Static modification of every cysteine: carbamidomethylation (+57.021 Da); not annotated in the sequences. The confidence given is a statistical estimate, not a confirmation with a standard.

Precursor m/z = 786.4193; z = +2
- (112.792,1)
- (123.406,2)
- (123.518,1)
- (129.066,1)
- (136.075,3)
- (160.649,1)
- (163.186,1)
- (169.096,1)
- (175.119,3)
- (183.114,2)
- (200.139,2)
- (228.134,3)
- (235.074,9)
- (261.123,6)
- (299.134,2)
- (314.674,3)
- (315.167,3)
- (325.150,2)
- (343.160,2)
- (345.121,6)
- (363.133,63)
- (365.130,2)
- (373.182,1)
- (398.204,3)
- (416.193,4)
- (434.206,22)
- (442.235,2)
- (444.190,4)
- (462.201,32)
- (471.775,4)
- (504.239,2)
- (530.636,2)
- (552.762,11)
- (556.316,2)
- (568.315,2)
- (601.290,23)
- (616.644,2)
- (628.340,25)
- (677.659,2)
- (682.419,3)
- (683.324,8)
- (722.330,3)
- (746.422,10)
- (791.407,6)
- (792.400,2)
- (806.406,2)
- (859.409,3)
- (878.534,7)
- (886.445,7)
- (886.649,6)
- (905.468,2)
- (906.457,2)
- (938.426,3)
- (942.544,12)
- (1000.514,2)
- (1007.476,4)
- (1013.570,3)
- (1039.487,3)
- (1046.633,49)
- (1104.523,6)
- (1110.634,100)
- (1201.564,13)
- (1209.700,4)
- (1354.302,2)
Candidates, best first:
1) M[Oxidation]SQVPAPVPLM[Oxidation]SLR[Methyl]: 0.90
Molecular formula: C68H118N18O20S2
Calculated monoisotopic mass: 1570.8211 Da
Share of listed intensity explained: 64%
Backbone bonds with an ion: 6 of 13
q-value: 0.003
From protein: Serine/arginine repetitive matrix protein 2 (SRRM2, Q9UQ35)
Location: 2208-2221
Precursor neutral mass: 1570.824 Da
Identified fragments:
1110.634: y10
363.133: b3
1046.633: y10-CH4SO
462.201: b4
434.206: a4
942.544: y8
746.422: y6
235.074: b2
345.121: b3-H2O
471.775: y8++
1209.700: y11
444.190: b4-H2O
315.167: internal SQV
228.134: internal QV
682.419: y6-CH4SO
1013.570: y9
398.204: b4-CH4SO
200.139: internal QV-CO
299.134: b3-CH4SO
169.096: internal PA

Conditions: Sample source (organism): Homo sapiens. The study asks how inhibiting Type I protein arginine methyltransferases with GSK3368712 changes arginine methylation in cancer cell lines. Cells were treated with DMSO, GSK3368712, the PRMT5 inhibitor GSK3203591 or both for 4 days. Methylated peptides were enriched with antibodies against monomethyl, asymmetric dimethyl and symmetric dimethyl arginine. Proteolysis was carried out with trypsin. The peptide ions were fragmented by HCD.